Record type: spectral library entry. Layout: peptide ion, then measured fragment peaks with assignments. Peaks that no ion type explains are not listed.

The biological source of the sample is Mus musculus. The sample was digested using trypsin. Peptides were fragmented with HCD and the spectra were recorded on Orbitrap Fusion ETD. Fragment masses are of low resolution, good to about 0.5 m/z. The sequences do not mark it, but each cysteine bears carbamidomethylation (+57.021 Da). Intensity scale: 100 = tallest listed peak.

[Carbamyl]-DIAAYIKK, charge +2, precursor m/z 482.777
129.09   22 "y1-H2O"; 136.07   21 "immonium Y"; 147.07   13 "y1"; 159.04   14 "b1"; 257.17   6 "y2-H2O"
272.11   36 "b2"; 275.21   23 "y2"; 343.20   20 "b3"; 347.31   10 "y6++"; 388.30   11 "y3"
403.91   19 "y7++"; 414.22   13 "b4"; 551.40   22 "y4"; 552.35   6 "y4 isotope"; 622.46   52 "y5"
623.42   15 "y5 isotope"; 693.44   100 "y6"; 694.43   34 "y6 isotope"; 806.54   12 "y7"
Certainty: strong, 90%